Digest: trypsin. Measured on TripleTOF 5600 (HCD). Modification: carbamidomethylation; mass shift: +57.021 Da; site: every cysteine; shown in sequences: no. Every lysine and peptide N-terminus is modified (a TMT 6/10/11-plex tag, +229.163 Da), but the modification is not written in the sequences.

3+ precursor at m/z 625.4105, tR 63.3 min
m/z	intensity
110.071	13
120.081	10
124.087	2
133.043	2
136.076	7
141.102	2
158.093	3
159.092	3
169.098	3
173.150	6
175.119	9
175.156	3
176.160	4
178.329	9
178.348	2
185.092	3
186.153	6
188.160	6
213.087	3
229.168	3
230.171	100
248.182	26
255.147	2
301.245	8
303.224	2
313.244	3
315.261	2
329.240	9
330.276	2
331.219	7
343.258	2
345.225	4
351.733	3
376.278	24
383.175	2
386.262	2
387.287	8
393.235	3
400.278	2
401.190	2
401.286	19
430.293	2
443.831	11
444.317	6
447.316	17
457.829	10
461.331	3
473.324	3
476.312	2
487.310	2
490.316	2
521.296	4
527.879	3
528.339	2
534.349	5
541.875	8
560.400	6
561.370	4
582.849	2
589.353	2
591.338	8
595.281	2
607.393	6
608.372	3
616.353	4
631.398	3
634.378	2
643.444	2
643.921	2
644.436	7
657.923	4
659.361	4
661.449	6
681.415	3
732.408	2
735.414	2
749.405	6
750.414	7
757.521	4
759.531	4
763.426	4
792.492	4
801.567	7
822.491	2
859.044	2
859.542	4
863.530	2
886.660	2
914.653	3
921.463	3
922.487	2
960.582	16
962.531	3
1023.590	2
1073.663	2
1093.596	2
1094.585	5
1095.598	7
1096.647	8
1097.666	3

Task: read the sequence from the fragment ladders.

Precursor record: m/z 625.4105 | charge 3+ | neutral mass 1873.210 Da.

For the y series, read from the C-terminus and start from water plus a proton (19.018):
y1 376.278: +357.260 = K(+229.16)
y2 447.316: +71.038 = A
y3 560.400: +113.084 = L/I
y4 661.449: +101.049 = T
y5 792.492: +131.043 = M
y6 863.530: +71.038 = A
y7 960.582: +97.052 = P
y8 1073.663: +113.081 = L/I
MH+ exceeds the last y ion by 800.55, corresponding to a gap (residues unknown)

b ladder, read from the N-terminal end, beginning with a proton (1.007):
b1 331.219: +330.212 = T with the terminal +229.16
b3 801.567: +470.348 = maybe K(+229.16) + L/I; order not shown
b4 914.653: +113.086 = L/I

Combined: T(470.348 Da)LPAMTLAK. These steps give only the mass of each gap. Read L as L or I.

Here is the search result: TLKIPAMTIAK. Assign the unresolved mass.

- LK(+229.16): calculated 470.342, observed 470.348
The peptide's calculated mass is 1873.204 Da.

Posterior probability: 99%
Peak assignments:
ion	m/z
y1	376.278
y2	447.316
y3	560.400
y4	661.449
y5	792.492
y6	863.530
y7	960.582
y8	1073.663
b1	331.219
b3	801.567
b3²⁺	401.286
b4	914.653
b4²⁺	457.829
b6²⁺	541.875
b7²⁺	607.393
b8²⁺	657.923
y2-NH3	430.293
y4-H2O	643.444
a1	303.224
a4	886.660
internal-PAMT	401.190
cleaved tag	230.171
Probably co-isolated: YQIDPDACFSAK [z=3] - b2 521.296, y3 534.349, b3 634.378, y4 681.415, b4 749.405